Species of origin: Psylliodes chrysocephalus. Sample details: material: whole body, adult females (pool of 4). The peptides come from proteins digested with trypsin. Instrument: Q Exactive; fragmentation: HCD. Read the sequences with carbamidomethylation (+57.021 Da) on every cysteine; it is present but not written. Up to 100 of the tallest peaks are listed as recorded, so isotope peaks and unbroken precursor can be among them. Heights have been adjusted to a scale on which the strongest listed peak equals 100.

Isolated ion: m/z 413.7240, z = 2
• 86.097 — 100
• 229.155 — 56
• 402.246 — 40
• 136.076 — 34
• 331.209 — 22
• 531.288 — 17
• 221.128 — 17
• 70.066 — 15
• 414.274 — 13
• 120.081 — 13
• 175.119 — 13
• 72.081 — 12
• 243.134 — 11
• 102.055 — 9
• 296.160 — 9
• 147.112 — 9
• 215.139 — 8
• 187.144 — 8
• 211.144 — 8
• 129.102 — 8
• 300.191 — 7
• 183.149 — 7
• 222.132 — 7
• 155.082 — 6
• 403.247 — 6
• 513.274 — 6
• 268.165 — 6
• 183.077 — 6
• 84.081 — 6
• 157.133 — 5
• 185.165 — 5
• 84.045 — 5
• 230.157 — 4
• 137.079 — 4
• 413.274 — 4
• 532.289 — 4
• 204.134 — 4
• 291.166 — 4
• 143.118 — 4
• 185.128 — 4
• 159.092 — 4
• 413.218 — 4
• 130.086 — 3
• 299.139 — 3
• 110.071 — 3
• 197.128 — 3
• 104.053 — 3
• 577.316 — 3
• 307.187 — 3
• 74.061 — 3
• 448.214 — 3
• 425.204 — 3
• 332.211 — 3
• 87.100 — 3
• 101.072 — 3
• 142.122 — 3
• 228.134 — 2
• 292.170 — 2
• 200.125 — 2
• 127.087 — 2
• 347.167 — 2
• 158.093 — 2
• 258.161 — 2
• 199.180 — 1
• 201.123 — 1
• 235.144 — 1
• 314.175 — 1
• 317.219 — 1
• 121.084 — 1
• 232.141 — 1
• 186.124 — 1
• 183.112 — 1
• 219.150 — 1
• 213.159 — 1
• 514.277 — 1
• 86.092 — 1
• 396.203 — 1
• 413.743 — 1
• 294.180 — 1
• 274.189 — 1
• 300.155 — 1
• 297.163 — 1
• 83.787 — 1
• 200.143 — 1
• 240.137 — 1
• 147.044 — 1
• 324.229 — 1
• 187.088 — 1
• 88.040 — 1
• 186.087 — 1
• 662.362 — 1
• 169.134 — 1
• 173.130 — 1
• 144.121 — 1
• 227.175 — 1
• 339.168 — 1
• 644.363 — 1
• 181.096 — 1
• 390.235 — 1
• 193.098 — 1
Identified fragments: y1 = 175.12, y2 = 274.19, y3 = 331.21, y4 = 402.25, y5 = 531.29, b2 = 183.08, b3 = 296.16, b4 = 425.20, y1-NH3 = 158.09, y5-H2O = 513.27, y6-NH3++ = 314.18, a1 = 84.05, a2 = 155.08, a3 = 268.17, int(AL-CO) = 157.13, int(AL) = 185.13, int(LE-CO) = 215.14, int(AGV) = 228.13, int(LE) = 243.13, Imm-V = 72.08, Imm-L/I = 86.10, Imm-Q = 101.07, Imm-E = 102.06, Imm-L/I iso1 = 87.10, b3 iso1 = 297.16, y3 iso1 = 332.21, y4 iso1 = 403.25, y5-H2O iso1 = 514.28, y5 iso1 = 532.29
ID: [-17.0265]-QALEAGVR
Certainty: very high
Lower-ranked matches: none
Mods: cyclisation to pyroglutamate on the N-terminus
Calculated mass: 825.4345 Da
Precursor error: -1.2 ppm
Bonds covered: 6 of 7
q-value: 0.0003
Source protein: Trifunctional purine biosynthetic protein adenosine-3 (PSYICH_LOCUS6474, A0A9P0CQ12)
Protein positions: 927-934
Protein's organism: Psylliodes chrysocephalus
Residues whose order the peaks leave open: Q1-A2